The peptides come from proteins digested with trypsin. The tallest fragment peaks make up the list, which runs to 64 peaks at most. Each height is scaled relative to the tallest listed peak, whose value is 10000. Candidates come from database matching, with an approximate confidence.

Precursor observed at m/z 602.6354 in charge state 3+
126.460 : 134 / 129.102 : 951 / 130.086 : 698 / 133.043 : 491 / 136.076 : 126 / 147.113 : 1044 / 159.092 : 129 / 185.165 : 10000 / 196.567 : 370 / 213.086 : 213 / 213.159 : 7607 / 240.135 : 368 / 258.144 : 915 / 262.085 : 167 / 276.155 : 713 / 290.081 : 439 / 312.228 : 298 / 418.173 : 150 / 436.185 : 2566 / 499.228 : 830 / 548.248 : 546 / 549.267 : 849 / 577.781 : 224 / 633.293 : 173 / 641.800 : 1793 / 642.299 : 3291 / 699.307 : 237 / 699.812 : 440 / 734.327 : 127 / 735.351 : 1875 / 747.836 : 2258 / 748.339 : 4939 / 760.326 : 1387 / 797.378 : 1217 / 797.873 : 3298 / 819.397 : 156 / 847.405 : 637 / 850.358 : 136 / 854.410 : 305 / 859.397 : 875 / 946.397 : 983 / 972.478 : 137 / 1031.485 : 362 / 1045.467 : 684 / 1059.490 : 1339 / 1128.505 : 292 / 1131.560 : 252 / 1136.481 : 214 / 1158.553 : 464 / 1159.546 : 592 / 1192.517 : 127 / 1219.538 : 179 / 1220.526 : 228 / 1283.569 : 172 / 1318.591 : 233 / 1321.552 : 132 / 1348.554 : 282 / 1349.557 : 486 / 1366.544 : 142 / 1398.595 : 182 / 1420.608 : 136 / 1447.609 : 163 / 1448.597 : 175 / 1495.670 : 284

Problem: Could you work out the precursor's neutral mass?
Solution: The neutral mass is 1804.884 Da, from (m/z − 1.00728) × 3.

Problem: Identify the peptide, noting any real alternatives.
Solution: VIVPDERFDWLC[+57.0215]EK
Certainty: secure
Alternative assignments: none found

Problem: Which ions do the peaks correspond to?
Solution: 185.165 (a2), 213.159 (b2), 436.185 (y3), 747.836 (y11++), 735.351 (y5), 641.800 (y9++), 760.326 (internal-PDERFD), 797.378 (y12++), 147.113 (y1), 129.102 (y1-H2O), 258.144 (y2-H2O), 549.267 (y4), 499.228 (y7++), 276.155 (y2), 130.086 (y1-NH3), 548.248 (internal-DERF), 133.043 (imm. C(cam)), 290.081 (internal-C[+57.0215]E), 312.228 (b3), 699.307 (y10++), 213.086 (internal-PD), 633.293 (y9-NH3++), 262.085 (internal-C[+57.0215]E-CO), 418.173 (y3-H2O), 159.092 (imm. W)

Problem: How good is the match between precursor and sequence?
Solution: The m/z calculates to 602.6345, so the error is +1.4 ppm.

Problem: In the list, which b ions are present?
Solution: b2 and b3.

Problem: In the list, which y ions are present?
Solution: y1, y2, y3, y4, y5, y7, y9, y10, y11 and y12.